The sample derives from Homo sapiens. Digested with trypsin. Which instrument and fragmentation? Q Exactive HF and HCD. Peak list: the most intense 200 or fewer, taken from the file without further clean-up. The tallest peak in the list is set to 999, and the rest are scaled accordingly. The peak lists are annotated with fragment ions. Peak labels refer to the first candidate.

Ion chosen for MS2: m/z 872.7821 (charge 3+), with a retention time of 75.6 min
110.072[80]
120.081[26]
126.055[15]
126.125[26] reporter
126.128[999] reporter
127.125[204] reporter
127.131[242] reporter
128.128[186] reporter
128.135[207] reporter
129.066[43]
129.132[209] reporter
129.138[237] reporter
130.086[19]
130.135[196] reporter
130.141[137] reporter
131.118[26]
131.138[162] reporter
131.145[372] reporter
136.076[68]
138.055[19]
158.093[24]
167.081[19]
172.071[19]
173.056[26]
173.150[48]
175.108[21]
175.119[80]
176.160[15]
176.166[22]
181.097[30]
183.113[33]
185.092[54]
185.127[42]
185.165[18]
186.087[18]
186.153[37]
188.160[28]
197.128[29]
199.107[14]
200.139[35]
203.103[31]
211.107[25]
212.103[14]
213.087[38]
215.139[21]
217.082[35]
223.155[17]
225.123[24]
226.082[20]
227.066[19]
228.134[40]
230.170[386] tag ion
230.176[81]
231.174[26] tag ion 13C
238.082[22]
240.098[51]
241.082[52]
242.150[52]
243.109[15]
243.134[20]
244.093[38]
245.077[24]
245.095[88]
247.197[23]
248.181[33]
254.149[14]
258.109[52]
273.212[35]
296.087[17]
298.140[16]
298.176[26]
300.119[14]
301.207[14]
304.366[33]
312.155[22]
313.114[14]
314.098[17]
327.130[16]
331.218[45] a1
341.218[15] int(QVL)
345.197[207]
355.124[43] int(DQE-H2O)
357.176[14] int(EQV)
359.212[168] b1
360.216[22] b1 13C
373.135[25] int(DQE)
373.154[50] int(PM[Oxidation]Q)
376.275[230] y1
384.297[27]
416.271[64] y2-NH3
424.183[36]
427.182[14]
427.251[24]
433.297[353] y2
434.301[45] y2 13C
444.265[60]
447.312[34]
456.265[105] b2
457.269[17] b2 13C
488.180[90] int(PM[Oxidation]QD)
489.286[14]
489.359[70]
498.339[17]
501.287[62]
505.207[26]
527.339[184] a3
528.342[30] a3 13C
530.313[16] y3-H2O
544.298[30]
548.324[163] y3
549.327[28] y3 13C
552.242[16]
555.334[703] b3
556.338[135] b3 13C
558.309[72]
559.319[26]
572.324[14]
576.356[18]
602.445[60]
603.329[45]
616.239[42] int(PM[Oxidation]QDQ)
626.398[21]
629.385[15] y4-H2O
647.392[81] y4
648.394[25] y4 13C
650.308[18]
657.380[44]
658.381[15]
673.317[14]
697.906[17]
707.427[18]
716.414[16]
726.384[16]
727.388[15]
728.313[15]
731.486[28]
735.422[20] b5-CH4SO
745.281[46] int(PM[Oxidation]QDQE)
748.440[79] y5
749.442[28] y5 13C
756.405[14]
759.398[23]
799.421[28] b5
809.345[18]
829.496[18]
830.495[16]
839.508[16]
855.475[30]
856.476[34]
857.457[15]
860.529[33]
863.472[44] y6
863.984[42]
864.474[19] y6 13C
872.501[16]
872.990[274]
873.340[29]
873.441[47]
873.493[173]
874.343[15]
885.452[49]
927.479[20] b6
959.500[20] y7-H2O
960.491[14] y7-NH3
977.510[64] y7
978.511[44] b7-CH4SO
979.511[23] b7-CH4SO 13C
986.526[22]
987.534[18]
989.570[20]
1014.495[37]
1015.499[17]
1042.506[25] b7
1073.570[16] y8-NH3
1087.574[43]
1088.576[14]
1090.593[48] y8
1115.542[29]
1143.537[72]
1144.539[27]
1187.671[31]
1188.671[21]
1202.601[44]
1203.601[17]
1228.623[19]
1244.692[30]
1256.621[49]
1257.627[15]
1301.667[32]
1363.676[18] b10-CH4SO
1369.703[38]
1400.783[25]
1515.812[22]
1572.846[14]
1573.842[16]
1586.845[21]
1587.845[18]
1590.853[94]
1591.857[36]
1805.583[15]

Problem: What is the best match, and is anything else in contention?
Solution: [TMT6plex]-EPVPM[Oxidation]QDQEQVLNDTVDGK[TMT6plex]
Conf.: 99%

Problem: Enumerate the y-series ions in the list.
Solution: y1, y2, y3, y4, y5, y6, y7 and y8.

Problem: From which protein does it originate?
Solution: Ras GTPase-activating protein 1 (RASA1, P20936), residues 439 to 457.

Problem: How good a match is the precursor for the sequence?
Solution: Calculation gives m/z 872.7791, hence an error of +3.4 ppm.

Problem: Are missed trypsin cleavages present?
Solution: No site was missed.